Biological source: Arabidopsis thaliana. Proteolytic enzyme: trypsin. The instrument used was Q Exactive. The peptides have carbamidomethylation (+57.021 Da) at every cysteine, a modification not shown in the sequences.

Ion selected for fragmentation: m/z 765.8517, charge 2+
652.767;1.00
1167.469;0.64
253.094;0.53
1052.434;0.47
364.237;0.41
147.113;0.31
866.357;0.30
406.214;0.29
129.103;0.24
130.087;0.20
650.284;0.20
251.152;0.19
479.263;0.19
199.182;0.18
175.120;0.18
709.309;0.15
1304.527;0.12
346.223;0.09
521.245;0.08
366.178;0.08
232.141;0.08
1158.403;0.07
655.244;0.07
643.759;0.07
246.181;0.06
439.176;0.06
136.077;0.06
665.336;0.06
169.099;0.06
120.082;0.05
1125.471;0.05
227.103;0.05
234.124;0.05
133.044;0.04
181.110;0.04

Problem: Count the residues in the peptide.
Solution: Number of residues: 12.

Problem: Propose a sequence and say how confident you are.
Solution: ILHDWTDEDCVK [0.99]

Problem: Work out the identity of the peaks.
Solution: 129.103 -> y1-H2O, 130.087 -> y1-NH3, 133.044 -> imm(C(cam)), 147.113 -> y1, 199.182 -> a2, 246.181 -> y2, 251.152 -> int(LH), 253.094 -> int(HD), 346.223 -> b3-H2O, 364.237 -> b3, 366.178 -> int(LHD), 406.214 -> y3, 439.176 -> int(HDW), 479.263 -> b4, 521.245 -> y4, 643.759 -> y10-H2O²⁺, 650.284 -> y5, 652.767 -> y10²⁺, 665.336 -> b5, 709.309 -> y11²⁺, 866.357 -> y7, 1052.434 -> y8, 1125.471 -> b9, 1167.469 -> y9, 1304.527 -> y10

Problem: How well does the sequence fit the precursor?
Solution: Calculated m/z 765.8483 implies an error of +4.4 ppm.

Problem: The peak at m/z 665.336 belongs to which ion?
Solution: m/z 665.336 is assigned as b5, that is, the first 5 residues (ILHDW), charge 1+.